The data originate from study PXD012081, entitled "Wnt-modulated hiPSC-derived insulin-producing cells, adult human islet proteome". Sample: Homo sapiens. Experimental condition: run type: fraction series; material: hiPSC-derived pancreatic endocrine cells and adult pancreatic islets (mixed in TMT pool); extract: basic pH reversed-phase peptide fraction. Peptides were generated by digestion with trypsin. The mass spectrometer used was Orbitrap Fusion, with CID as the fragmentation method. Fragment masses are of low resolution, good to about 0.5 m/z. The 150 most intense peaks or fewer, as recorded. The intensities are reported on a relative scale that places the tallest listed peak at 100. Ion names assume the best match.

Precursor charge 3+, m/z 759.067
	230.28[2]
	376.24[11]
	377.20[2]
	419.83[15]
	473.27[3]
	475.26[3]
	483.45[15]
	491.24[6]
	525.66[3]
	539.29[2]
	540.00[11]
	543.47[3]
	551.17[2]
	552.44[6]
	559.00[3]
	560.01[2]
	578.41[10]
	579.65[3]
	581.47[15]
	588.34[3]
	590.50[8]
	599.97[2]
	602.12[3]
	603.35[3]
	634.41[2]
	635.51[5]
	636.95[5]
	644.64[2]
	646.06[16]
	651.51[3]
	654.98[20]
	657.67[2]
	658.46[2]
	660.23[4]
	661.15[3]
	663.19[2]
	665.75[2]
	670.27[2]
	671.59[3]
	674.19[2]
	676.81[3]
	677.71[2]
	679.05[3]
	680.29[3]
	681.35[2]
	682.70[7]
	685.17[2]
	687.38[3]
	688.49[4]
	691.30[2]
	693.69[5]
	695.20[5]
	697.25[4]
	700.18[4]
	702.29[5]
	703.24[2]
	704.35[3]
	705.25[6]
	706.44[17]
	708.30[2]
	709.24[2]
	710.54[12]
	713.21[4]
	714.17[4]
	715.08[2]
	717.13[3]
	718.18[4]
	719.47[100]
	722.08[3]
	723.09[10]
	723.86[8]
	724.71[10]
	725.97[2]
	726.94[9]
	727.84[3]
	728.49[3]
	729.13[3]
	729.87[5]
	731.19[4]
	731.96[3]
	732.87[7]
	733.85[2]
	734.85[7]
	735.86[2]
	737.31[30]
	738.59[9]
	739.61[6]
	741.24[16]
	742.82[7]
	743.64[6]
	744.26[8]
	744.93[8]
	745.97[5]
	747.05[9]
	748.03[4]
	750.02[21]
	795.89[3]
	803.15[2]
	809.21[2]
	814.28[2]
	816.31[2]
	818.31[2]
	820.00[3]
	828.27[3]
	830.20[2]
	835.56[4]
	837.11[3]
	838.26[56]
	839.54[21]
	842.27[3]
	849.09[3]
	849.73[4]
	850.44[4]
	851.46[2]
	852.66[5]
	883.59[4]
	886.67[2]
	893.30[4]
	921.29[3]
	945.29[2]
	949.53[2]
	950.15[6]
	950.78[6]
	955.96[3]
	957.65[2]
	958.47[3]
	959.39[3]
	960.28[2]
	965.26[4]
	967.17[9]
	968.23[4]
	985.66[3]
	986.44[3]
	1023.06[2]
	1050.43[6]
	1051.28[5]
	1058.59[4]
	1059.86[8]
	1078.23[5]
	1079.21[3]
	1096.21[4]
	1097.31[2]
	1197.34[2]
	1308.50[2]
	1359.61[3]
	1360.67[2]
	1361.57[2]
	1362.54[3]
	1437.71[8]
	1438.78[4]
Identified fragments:
376.24	y1
377.20	y1 isotope
419.83	y5++
483.45	b7++
491.24	y2
540.00	b8++
551.17	b3
578.41	y3
581.47	b9-H2O++
590.50	b9++ or y8-H2O++
646.06	b10-H2O++
654.98	b10++
710.54	b11-H2O++
719.47	b11++
737.31	b5
741.24	y4
838.26	y5
850.44	b6
851.46	b6 isotope
967.17	y15++ or y6
1437.71	b11
1438.78	b11 isotope
Sequences that fit:
1. [+229.1629]-LHAEGIDLTEEPYSDK[+229.1629] (confidence 0.99)
Modifications: a TMT 6/10/11-plex tag on the N-terminus and a TMT 6/10/11-plex tag on K16 | Explained intensity: 42% | Bond coverage: 11 of 15 | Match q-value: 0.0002 | Protein: SAM and SH3 domain-containing protein 1 (SASH1, O94885) | Precursor neutral mass: 2274.179 Da | Order not fixed by the main ion series: L1-A3, E4-G5, T9-E10